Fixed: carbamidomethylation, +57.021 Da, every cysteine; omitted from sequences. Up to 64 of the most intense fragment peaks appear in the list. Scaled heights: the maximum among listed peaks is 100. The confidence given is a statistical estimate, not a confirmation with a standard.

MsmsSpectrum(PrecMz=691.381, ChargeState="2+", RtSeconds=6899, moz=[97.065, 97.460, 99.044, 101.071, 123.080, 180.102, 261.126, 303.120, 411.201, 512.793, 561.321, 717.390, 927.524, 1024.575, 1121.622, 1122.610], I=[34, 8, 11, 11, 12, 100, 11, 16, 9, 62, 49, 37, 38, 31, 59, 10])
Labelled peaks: 261.126 [b2], 512.793 [y9^2], 561.321 [y10^2], 717.390 [y6], 927.524 [y8], 1024.575 [y9], 1121.622 [y10]
Matches: {"LM(+15.99)PPPLPWSLSK": "highly likely"}
Mods: oxidation on M2; Formula: C66H104N14O16S; Share of listed intensity explained: 57%; Bond coverage: 4 of 11; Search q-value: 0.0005; Species: Chlamydomonas reinhardtii

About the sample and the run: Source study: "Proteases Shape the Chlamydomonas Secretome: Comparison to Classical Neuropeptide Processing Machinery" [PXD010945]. Species of origin: Chlamydomonas reinhardtii. Conditions of this sample: material: soluble secretome of mating gametes; extract: SDS-PAGE gel slice, tryptic digest. enzyme=trypsin. For these measurements the instrument was Orbitrap Fusion.